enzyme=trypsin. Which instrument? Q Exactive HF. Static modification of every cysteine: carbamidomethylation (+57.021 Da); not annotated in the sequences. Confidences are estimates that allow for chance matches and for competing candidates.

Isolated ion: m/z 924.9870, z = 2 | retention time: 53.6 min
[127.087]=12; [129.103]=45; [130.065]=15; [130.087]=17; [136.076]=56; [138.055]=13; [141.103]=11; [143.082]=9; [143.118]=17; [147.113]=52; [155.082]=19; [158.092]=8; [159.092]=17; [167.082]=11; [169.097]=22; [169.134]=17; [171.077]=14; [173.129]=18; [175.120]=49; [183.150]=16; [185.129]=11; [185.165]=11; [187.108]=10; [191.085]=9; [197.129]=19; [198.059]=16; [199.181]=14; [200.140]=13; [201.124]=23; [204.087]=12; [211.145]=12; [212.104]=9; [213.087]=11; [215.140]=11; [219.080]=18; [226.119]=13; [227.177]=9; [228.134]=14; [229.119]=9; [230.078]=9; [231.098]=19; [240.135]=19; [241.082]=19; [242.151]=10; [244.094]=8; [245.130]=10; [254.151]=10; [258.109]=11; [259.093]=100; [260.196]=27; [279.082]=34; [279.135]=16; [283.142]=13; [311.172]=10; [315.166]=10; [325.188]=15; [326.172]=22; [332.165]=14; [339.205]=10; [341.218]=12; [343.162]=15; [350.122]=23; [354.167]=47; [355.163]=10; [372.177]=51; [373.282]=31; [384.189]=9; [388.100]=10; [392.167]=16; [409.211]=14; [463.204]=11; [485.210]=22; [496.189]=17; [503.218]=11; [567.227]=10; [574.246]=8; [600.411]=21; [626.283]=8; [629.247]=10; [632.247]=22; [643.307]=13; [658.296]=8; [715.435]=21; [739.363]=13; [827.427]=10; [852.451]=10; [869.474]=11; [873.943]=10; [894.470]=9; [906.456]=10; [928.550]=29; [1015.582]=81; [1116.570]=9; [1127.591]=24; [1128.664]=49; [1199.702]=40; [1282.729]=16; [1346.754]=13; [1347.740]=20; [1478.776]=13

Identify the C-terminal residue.
It is lysine (K).

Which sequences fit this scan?
EEIMM[Oxidation]ALSNVDNILIK, probability 0.99

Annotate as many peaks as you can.
129.103 y1-H2O; 130.087 y1-NH3; 147.113 y1; 231.098 a2; 241.082 b2-H2O; 259.093 b2; 260.196 y2; 315.166 internal LSN; 332.165 internal M[Oxidation]AL; 341.218 internal NIL; 343.162 internal DNI; 350.122 internal MM[Oxidation]A; 354.167 b3-H2O; 372.177 b3; 373.282 y3; 392.167 internal IMM[Oxidation]; 463.204 internal IMM[Oxidation]A; 485.210 b4-H2O; 503.218 b4; 600.411 y5; 632.247 b5-H2O; 715.435 y6; 928.550 y8; 1015.582 y9; 1128.664 y10; 1199.702 y11

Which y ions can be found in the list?
y1, y2, y3, y5, y6, y8, y9, y10 and y11.

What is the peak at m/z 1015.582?
m/z 1015.582 corresponds to y9, i.e. the last 9 residues (SNVDNILIK), charge 1+.

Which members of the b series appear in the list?
b2, b3 and b4.